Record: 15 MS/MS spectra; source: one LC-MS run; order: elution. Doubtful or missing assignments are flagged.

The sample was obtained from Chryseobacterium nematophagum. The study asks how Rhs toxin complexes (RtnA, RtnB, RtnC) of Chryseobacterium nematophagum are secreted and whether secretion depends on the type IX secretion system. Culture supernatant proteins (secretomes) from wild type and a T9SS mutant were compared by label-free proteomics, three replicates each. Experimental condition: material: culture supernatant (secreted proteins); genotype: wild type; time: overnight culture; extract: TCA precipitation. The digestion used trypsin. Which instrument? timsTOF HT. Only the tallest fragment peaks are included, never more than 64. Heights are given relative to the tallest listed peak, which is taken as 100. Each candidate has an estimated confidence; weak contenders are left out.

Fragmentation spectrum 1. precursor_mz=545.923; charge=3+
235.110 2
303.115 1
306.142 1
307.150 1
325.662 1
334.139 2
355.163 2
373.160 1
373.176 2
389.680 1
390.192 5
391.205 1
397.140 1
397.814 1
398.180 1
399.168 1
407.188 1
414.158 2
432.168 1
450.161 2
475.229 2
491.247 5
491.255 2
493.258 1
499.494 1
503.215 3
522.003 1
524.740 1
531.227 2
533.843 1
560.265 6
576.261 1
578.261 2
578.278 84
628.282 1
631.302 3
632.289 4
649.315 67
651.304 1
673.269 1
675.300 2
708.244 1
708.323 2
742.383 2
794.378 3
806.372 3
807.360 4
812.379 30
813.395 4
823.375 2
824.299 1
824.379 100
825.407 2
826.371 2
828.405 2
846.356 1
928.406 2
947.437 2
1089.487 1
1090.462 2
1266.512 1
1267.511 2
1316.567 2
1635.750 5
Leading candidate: unidentified

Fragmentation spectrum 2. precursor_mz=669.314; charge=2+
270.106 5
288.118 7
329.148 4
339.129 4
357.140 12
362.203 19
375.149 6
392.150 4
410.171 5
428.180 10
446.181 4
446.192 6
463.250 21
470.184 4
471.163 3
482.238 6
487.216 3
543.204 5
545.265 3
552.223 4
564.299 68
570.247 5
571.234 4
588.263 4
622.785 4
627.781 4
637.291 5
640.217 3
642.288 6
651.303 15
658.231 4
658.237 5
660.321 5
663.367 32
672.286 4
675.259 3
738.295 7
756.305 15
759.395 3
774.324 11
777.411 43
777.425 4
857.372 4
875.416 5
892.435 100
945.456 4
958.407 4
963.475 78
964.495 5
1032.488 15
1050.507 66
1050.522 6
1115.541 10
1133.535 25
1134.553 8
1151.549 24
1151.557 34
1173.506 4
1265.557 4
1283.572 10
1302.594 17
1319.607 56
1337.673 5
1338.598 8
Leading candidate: unidentified
A peptide near this m/z would explain some peaks: GETSANNVTTSQK [z=2] - 288.118 b3; 362.203 y3; 375.149 b4; 463.250 y4; 564.299 y5; 663.367 y6; 777.411 y7

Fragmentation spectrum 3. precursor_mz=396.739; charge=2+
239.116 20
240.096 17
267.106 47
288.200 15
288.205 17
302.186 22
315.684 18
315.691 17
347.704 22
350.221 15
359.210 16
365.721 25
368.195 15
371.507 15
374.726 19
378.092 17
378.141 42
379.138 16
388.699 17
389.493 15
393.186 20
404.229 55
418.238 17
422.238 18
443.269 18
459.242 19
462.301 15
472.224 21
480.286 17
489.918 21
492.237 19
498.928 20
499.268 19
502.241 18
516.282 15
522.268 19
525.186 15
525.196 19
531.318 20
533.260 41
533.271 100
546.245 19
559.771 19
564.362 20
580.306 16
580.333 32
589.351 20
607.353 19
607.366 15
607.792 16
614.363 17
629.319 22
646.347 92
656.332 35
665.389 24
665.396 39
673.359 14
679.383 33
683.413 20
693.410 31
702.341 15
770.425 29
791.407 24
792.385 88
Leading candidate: unassigned

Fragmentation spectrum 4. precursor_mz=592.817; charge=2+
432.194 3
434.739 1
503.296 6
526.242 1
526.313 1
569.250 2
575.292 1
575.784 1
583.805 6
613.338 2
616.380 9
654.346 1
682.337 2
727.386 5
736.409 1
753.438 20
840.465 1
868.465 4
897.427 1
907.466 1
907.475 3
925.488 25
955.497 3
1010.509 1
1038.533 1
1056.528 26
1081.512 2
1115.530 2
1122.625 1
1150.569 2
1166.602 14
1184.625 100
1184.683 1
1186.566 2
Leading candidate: none found

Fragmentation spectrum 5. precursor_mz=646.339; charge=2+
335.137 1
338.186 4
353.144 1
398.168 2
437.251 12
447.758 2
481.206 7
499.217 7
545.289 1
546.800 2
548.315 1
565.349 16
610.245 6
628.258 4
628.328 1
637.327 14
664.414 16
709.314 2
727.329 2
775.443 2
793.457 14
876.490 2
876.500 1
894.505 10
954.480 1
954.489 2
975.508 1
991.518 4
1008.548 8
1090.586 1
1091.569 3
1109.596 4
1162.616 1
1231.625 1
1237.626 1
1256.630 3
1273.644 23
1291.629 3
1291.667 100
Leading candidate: none found

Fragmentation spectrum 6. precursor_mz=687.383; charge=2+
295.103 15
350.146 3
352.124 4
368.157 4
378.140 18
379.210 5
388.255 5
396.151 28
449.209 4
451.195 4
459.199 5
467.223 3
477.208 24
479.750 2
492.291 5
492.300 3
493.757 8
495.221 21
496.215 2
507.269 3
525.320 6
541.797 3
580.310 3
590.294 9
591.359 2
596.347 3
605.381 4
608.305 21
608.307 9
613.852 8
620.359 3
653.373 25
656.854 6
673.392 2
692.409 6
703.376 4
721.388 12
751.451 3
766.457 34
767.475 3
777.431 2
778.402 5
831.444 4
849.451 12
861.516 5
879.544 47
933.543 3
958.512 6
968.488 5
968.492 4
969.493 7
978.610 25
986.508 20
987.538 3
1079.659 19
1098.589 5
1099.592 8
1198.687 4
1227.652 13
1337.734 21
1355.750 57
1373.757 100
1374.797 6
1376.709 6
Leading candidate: no reliable match

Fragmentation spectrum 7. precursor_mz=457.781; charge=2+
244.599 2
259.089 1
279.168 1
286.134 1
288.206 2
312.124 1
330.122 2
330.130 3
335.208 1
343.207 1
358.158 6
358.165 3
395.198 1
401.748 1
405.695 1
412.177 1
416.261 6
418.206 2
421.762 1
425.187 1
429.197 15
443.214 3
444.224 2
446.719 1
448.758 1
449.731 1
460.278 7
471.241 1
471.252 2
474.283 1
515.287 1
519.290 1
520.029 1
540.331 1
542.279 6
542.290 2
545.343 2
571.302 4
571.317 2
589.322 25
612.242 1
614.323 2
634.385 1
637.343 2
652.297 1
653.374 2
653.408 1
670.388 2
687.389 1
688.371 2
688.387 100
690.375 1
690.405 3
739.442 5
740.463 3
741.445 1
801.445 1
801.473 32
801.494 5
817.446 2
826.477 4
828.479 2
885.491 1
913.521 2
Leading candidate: LLVEEAIK 85%
Cleavages seen: 4 of 7; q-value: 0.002; Protein: GNAT family N-acetyltransferase (D1632_04190, A0A3M7LGG5)
Annotation: 460.278 y4; 589.322 y5; 688.387 y6; 801.473 y7; 571.302 y5-H2O; 670.388 y6-H2O; 637.343 b6-H2O; 330.130 internal-EEA; 358.158 internal-VEE; 429.197 internal-VEEA; 443.214 internal-EEAI; 471.241 internal-LVEE

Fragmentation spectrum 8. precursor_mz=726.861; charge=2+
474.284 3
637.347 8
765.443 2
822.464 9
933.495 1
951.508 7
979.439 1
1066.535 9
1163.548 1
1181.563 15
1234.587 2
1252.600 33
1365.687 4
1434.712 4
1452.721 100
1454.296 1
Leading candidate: unidentified

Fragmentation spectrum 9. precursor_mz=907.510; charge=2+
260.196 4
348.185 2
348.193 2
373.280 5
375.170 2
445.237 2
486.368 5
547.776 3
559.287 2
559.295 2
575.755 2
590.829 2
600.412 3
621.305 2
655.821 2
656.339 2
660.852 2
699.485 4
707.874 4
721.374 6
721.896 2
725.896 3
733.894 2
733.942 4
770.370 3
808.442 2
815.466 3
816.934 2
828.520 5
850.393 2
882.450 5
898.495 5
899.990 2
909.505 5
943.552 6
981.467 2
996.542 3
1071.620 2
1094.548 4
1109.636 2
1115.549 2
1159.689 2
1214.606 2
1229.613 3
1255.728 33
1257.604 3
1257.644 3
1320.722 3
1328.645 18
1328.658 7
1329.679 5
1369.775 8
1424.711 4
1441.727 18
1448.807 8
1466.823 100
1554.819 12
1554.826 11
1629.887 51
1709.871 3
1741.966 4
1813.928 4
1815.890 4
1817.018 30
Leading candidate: no confident match

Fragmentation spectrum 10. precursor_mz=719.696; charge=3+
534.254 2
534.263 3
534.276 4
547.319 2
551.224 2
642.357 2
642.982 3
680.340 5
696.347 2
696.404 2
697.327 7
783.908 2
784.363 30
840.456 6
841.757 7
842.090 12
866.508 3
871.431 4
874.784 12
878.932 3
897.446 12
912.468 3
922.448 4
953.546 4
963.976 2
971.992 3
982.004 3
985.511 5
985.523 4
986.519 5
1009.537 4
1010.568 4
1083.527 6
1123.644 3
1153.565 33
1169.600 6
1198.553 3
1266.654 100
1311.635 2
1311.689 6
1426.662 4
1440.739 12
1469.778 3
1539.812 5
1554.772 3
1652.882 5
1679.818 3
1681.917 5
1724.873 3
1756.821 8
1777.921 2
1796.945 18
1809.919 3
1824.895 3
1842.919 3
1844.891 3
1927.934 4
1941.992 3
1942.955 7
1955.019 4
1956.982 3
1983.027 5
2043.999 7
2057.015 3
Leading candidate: unassigned

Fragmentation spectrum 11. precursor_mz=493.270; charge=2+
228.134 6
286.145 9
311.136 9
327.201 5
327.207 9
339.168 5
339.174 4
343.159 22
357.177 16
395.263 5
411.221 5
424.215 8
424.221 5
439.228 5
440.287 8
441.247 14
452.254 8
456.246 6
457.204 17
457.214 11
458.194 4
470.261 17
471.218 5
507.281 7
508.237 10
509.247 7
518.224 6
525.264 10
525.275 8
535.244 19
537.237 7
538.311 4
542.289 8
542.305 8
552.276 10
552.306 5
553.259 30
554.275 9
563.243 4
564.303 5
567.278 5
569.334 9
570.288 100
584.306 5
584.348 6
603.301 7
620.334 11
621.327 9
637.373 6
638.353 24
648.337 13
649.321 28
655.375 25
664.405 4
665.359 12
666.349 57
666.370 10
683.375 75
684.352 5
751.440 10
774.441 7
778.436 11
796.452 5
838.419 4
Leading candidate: unassigned

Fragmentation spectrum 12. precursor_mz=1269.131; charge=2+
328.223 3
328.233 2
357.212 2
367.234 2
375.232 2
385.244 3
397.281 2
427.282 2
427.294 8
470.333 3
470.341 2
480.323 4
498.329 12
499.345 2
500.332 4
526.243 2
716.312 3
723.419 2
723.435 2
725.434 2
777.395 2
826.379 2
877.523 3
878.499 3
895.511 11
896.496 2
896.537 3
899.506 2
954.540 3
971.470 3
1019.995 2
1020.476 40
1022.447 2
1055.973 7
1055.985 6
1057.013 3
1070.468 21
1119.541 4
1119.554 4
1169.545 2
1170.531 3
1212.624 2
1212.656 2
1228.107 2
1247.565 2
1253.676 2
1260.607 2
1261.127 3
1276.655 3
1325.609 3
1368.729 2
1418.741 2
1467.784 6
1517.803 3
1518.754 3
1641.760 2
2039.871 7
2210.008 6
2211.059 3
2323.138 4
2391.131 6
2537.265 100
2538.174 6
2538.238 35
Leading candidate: no reliable match

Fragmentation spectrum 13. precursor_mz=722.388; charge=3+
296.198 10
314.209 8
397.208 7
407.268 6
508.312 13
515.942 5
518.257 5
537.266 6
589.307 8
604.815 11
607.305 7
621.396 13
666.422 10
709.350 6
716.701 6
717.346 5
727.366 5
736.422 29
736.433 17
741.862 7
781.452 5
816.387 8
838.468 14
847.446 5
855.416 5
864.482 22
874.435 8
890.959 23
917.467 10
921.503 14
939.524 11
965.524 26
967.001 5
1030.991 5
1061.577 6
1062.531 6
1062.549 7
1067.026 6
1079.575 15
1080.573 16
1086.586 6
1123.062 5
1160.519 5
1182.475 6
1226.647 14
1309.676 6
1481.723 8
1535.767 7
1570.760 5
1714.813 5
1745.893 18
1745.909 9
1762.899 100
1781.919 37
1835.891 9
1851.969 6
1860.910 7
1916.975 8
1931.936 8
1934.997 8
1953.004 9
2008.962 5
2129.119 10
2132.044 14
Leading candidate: unassigned
A peptide near this m/z would explain some peaks: LVTAPLANGTFNTQDLTLFK [z=3] - 314.209 b3; 407.268 y3; 508.312 y4; 621.396 y5; 666.422 b7; 736.422 y6; 864.482 y7; 965.524 y8; 1079.575 y9; 1226.647 y10

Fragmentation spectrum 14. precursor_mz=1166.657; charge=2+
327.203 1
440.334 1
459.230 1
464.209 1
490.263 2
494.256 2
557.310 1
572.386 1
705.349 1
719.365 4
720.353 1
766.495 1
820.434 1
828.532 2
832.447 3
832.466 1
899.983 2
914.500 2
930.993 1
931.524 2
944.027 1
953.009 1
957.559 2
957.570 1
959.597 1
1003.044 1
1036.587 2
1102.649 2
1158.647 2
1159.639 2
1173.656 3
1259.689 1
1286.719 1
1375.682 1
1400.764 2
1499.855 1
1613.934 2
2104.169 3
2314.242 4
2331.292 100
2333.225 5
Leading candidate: unknown
A peptide near this m/z would explain some peaks: NLVTGAYLVNITDEAGKVVLNK [z=2] - 327.203 b3; 828.532 y8; 931.524 b9; 957.570 y9; 1158.647 b11; 2104.169 y20

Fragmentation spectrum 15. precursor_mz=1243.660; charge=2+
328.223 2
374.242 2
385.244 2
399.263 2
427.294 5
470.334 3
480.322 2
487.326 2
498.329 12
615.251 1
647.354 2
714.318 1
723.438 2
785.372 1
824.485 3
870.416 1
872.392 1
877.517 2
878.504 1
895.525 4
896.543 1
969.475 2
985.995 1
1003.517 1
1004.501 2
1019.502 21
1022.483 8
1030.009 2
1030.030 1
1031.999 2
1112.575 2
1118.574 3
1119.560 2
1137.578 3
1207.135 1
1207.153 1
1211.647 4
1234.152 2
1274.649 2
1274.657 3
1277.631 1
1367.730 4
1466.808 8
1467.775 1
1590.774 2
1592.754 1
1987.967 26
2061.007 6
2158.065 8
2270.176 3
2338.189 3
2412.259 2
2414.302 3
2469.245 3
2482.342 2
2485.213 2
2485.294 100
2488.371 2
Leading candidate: no confident match
A peptide near this m/z would explain some peaks: TLIVAPQTAGC(cam)VGVVPM(ox)QC(cam)LQVK [z=2] - 328.223 b3; 374.242 y3; 427.294 b4; 487.326 y4; 498.329 b5; 647.354 y5; 723.438 b7; 824.485 b8; 895.525 b9; 1019.502 y8; 1112.575 b11; 1118.574 y9; 1211.647 b12; 1274.657 y11; 1367.730 b14; 1466.808 b15; 1590.774 y14; 1987.967 y18